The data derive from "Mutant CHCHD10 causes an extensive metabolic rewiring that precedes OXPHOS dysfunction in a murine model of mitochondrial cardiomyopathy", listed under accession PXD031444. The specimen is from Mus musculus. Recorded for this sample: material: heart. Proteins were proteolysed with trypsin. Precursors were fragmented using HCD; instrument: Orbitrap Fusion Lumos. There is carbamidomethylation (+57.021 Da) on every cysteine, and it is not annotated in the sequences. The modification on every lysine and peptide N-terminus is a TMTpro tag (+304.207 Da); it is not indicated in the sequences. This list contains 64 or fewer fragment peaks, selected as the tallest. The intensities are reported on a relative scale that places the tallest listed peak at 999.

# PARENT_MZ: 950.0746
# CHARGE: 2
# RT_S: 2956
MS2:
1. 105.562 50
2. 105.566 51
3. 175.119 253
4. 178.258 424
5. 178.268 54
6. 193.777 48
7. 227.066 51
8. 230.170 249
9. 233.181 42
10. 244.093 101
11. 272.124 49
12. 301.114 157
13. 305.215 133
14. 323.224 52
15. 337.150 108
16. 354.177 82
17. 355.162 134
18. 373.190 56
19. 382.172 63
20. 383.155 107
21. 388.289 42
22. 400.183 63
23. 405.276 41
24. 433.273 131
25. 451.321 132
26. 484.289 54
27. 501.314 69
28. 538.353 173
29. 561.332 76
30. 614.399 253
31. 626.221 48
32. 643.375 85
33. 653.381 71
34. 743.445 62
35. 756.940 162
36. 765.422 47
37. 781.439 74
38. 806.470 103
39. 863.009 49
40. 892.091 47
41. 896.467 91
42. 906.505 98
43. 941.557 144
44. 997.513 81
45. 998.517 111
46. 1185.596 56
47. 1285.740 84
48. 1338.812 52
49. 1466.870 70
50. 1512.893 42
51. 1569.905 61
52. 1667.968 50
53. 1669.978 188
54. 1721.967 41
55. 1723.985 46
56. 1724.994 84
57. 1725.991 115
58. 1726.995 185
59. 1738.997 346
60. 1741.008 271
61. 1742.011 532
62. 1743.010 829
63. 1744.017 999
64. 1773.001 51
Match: QQKYEINVLR
Certainty: 99%
Modified residues: only the fixed ones
Theoretical neutral mass: 1898.1235 Da
Mass error: +5.9 ppm
Bonds covered: 9 of 9
Source protein: Troponin T, cardiac muscle (Tnnt2, P50752)
Residues: 269-278
Precursor neutral mass: 1898.135 Da
Fragment ions: 175.119 (y1), 501.314 (y4), 614.399 (y5), 743.445 (y6), 906.505 (y7), 1338.812 (y8), 1466.870 (y9), 433.273 (b1), 561.332 (b2), 1285.740 (b5), 643.375 (b5^2), 756.940 (b7^2), 806.470 (b8^2), 863.009 (b9^2), 484.289 (y4-17), 405.276 (a1), 941.557 (parent-17^2), 305.215 (intact tag)